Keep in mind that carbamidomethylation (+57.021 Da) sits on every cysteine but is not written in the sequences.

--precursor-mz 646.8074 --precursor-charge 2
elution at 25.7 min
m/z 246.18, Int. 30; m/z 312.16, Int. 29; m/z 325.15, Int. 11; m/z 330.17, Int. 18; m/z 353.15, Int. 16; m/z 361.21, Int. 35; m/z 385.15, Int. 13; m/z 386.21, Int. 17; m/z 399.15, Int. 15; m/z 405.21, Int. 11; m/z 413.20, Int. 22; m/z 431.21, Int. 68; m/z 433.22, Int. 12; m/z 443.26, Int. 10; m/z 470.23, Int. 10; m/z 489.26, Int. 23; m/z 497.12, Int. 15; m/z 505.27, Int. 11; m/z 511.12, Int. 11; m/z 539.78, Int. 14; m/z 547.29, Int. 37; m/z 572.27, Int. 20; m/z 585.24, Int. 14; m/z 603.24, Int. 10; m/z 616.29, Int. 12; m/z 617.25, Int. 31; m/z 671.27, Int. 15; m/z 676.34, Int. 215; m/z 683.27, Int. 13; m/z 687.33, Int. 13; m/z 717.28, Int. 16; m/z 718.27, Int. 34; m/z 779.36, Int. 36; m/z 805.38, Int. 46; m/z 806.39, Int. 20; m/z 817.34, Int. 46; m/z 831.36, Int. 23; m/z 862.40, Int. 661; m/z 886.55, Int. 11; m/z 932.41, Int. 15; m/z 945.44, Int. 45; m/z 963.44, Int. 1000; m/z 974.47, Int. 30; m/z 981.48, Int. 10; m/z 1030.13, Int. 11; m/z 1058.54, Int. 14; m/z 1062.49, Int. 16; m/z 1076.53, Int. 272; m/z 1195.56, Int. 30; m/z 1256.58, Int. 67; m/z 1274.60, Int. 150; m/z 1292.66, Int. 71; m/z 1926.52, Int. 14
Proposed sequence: DTLTGEEWDVK
Posterior probability: 99%
Competing matches: none close
Modified residues: none
Share of listed intensity explained: 74%
Cleavages seen: 8 of 10
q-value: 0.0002
Protein's organism: Phytophthora nicotianae
Order not shown by the fragments: D1-T2, V10-K11
Marked peaks:
mz,ion
246.18,y2
312.16,b3-H2O
330.17,b3
361.21,y3
413.20,b4-H2O
431.21,b4
470.23,b5-H2O
547.29,y4
676.34,y5
805.38,y6
862.40,y7
932.41,b8
945.44,y8-H2O
963.44,y8
1058.54,y9-H2O
1076.53,y9

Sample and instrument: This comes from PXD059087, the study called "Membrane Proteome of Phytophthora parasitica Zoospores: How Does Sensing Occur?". The sample comes from Phytophthora nicotianae. Sample details: material: zoospore flagella membrane fraction; time: zoospore stage; medium: V8 liquid medium, then 2% water agar for 7 days, zoospores released in water; extract: membrane-enriched (Mem-PER), SDS-PAGE gel band in-gel tryptic digest. Proteins were digested with trypsin. Run on timsTOF Pro.